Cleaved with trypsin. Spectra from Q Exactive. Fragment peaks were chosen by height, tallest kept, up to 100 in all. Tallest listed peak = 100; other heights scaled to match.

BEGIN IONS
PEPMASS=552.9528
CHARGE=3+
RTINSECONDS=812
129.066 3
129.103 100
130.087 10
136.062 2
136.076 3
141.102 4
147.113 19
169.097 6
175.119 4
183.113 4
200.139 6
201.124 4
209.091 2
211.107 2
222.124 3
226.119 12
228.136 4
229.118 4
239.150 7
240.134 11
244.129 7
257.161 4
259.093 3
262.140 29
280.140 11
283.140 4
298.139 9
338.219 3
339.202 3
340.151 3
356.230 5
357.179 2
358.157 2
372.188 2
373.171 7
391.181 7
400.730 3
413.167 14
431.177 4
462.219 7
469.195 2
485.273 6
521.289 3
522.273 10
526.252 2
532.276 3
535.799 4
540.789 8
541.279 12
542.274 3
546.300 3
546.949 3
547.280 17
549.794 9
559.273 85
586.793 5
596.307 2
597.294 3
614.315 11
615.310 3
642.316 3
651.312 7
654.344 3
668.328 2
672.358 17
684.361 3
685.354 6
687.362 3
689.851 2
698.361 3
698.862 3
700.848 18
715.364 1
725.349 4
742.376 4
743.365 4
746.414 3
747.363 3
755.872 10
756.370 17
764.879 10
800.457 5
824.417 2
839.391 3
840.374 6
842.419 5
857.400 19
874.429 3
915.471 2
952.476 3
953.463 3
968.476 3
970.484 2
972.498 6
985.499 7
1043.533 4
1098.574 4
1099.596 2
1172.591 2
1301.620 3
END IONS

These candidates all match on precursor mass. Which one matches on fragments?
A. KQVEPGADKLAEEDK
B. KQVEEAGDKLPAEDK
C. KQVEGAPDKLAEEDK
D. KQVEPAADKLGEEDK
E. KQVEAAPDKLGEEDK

B
b and y ions matched to peaks: 14 for A, 31 for B, 15 for C, 15 for D and 15 for E.

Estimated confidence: firm
What each peak is: y_1-H2O 129.103 | y_5 559.273 | y_2 262.140 | b_8 857.400 | y_1 147.113 | y_13(2+) 700.848 | y_14-NH3(2+) 756.370 | y_6 672.358 | prec-NH3(3+) 547.280 | internal PAED 413.167 | b_5 614.315 | b_2-NH3 240.134 | y_5(2+) 280.140 | y_1-NH3 130.087 | y_10(2+) 522.273 | b_14(2+) 755.872 | y_14(2+) 764.879 | b_10(2+) 549.794 | internal PAE 298.139 | b_10-H2O(2+) 540.789 | y_2-H2O 244.129 | b_9 985.499 | y_4 462.219 | b_2-H2O 239.150 | y_12(2+) 651.312 | y_3 391.181 | y_3-H2O 373.171 | internal PA 169.097 | b_6 685.354 | internal QV-CO 200.139 | y_9 972.498 | b_8-NH3 840.374 | b_4 485.273 | b_3 356.230 | y_7 800.457 | y_11(2+) 586.793 | b_7 742.376 | internal QV 228.136 | b_2 257.161 | internal VE-CO 201.124 | internal PA-CO 141.102 | y_10 1043.533 | b_10 1098.574 | b_7-NH3 725.349 | internal VE 229.118 | b_5-NH3 597.294 | y_12-H2O(2+) 642.316 | y_7(2+) 400.730 | b_9-NH3 968.476 | b_13(2+) M+1 698.862 | prec-H2O(3+) 546.949 | internal AG 129.066 | y_12 1301.620 | y_6-H2O 654.344 | b_8-H2O 839.391 | b_3-NH3 339.202 | internal EE 259.093 | b_5 M+1 615.310 | b_14-NH3(2+) 747.363 | internal VEE-H2O 340.151 | b_13(2+) 698.361 | b_3-H2O 338.219 | y_11 1172.591 | y_8 915.471 | internal AGDK 372.188 | b_10 M+1 1099.596 | b_6-NH3 668.328 | b_5-H2O 596.307 | b_13-NH3(2+) 689.851 | internal VE-H2O 211.107 | internal QVE 357.179 | internal VEE 358.157